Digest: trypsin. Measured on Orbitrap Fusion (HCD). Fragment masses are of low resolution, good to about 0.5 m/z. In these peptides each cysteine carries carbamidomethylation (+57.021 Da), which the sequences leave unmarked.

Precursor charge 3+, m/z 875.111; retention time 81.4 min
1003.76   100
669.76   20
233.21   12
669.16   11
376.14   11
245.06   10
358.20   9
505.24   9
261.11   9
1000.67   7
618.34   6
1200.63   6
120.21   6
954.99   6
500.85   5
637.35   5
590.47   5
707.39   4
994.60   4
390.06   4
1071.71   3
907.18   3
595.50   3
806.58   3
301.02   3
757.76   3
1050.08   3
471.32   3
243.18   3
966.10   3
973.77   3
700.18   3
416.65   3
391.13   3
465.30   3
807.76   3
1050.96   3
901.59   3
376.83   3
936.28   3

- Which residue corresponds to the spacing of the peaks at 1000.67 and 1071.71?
  The match is alanine (A): gap 71.04, residue mass 71.04.

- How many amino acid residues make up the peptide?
  25 residues in total.

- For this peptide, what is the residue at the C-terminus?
  The residue is arginine (R).

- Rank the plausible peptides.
  FIDELPPQAVDVVEAPAHFSAGASR, probability 0.99

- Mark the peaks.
  a2 (233.21), b2-H2O (243.18), y2-NH3 (245.06), b2 (261.11), b3-H2O or b6++ (358.20), b3 (376.14), y4 (390.06), y8++ (416.65), y10++ (500.85), b4 (505.24), b5 (618.34), y20+++ (669.76), y14++ (700.18), y19++ (954.99), y10 (1000.67), y20++ (1003.76), y11 (1071.71), y12 (1200.63)